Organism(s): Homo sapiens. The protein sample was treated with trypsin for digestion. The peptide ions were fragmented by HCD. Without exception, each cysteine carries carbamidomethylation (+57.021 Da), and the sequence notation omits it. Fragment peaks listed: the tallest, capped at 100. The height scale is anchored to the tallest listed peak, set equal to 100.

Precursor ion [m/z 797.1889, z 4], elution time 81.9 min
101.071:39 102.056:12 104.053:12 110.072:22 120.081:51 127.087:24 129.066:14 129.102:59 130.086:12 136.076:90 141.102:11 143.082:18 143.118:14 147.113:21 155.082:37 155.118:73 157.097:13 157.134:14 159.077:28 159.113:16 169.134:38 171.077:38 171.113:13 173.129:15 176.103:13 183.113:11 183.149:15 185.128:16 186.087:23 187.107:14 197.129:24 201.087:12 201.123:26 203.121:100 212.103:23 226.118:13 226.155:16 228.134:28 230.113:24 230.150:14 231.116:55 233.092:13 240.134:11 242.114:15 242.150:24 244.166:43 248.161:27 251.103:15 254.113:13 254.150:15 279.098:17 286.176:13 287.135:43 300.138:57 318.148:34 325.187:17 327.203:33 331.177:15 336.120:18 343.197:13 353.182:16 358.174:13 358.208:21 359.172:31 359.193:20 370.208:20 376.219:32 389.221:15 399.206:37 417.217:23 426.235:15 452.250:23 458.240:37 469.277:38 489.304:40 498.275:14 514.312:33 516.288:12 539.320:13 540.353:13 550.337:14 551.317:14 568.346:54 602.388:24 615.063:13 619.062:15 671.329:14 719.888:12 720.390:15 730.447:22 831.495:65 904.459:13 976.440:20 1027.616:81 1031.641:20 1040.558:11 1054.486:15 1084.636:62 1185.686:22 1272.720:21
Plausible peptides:
1. VMSVVQTKPVQTSAVTGQASTGPVTQIIQTK selected as M+1 | 90%
Modifications: none | Elemental formula: C137H238N38O46S | Bonds covered: 15 of 30 | Taxon: Homo sapiens
Peak labels: 147.113 [y(1)]; 248.161 [y(2)]; 376.219 [y(3)]; 489.304 [y(4)]; 602.388 [y(5)]; 730.447 [y(6)]; 831.495 [y(7)]; 1027.616 [y(9)]; 514.312 [y(9)^2]; 1084.636 [y(10)]; 1185.686 [y(11)]; 1272.720 [y(12)]; 231.116 [b(2)]; 318.148 [b(3)]; 417.217 [b(4)]; 516.288 [b(5)]; 129.102 [y(1)-H2O]; 130.086 [y(1)-NH3]; 230.150 [y(2)-H2O]; 358.208 [y(3)-H2O]; 359.193 [y(3)-NH3]; 300.138 [b(3)-H2O]; 399.206 [b(4)-H2O]; 498.275 [b(5)-H2O]; 719.888 [b(14)-H2O^2]; 203.121 [a(2)]; 389.221 [a(4)]; 254.150 [int GPV]; 286.176 [int SVV]; 287.135 [int TGQ]; 325.187 [int PVQ]; 327.203 [int VVQ]; 343.197 [int TQI]; 358.174 [int TGQA]; 426.235 [int PVQT]; 539.320 [int PVTQI]; 101.071 [immonium Q]; 104.053 [immonium M]; 720.390 [b(14)-H2O^2+i]